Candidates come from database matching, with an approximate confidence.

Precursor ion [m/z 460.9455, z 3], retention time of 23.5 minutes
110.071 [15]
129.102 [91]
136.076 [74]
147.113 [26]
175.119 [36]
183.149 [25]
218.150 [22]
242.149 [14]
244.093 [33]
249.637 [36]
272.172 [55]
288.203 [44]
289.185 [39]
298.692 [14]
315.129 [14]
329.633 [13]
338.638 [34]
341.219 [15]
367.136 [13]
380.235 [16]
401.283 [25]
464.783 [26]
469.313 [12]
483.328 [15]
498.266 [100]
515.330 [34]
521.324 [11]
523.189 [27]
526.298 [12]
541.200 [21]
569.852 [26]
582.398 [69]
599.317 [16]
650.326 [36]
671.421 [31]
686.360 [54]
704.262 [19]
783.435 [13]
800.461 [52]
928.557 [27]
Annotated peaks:
y1	175.119
y2	272.172
y4	498.266
y4(2+)	249.637
y5	599.317
b5	483.328
b6	582.398
int GLA	242.149
int GLAV	341.219
Candidate sequences:
#1 LKGLAVISTPEPR, 99%
PTMs: none
Elemental formula: C62H109N17O18
Theoretical neutral mass: 1379.8136 Da
Precursor error: +0.7 ppm
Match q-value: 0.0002
Protein's organism: Akkermansia muciniphila
Precursor neutral mass: 1379.815 Da
Probable co-eluting peptide: DGGHSSYPLKEGVNIIR/4 at m/z 461.24, with y2 288.203, b4 367.136, y4 515.330, b6 541.200, y6 671.421, b7 704.262, y7 800.461, y8 928.557

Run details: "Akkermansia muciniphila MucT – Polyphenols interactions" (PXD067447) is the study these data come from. The biological material was derived from Akkermansia muciniphila ATCC BAA-835. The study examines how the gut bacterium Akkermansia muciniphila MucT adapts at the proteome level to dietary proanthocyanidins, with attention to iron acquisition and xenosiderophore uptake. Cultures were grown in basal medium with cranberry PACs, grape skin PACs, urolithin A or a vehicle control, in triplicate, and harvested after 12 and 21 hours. Recorded for this sample: strain: MucT (ATCC BAA-835); material: cells; medium: basal medium; treatment: vehicle control; time: 12 h. Proteins were cut into peptides with trypsin. Setup: Orbitrap Exploris 480, HCD.